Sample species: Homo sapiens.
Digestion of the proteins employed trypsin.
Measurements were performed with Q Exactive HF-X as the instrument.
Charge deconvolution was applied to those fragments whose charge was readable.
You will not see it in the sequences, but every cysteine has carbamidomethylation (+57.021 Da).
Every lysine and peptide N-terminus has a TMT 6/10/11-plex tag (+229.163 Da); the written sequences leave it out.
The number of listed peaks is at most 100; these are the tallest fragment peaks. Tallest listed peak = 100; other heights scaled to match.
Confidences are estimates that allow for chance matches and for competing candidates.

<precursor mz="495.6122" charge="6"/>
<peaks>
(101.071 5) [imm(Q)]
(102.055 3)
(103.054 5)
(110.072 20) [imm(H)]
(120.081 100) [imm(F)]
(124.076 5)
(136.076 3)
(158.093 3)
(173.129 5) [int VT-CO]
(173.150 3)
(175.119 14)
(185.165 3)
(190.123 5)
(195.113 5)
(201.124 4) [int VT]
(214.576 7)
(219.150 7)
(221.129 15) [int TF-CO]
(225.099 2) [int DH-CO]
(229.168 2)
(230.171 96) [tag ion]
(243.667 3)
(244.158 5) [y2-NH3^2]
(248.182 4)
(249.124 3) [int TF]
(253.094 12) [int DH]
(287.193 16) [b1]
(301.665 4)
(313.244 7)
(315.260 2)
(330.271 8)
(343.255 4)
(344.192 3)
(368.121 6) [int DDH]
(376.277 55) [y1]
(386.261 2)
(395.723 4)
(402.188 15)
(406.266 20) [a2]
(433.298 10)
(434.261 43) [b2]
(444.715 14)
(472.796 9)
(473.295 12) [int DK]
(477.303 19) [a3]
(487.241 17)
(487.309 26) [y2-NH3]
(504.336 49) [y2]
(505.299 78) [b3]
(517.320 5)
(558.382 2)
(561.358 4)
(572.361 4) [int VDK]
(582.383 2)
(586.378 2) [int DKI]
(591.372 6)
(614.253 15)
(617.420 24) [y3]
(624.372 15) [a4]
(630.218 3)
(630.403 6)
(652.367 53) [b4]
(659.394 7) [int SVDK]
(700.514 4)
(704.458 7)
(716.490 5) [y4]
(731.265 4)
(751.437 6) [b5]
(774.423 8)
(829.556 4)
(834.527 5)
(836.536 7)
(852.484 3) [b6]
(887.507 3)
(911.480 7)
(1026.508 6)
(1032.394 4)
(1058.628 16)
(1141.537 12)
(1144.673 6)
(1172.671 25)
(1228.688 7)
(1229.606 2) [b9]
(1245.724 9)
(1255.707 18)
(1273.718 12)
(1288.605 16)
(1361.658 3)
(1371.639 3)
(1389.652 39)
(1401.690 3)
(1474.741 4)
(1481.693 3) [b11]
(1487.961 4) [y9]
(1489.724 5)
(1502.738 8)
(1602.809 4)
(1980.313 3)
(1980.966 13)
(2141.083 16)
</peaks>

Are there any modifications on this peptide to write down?
None.

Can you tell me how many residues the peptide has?
Its length is 20 residues.

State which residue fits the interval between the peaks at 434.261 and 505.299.
Subtraction gives 71.038, which matches the residue mass of alanine (A) (71.037).

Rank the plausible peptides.
#1 GFAFVTFDDHDSVDKIVIQK (almost certain)

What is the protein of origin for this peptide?
Heterogeneous nuclear ribonucleoprotein A1 (HNRNPA1, P09651), residues 147 to 166; the same sequence is also encoded elsewhere (other genes: 2).

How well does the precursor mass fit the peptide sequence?
Taking 495.6125 as the calculated m/z, the error equals -0.6 ppm.

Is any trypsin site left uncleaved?
Yes, 1: after K15.

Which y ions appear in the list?
y1, y2, y3, y4 and y9.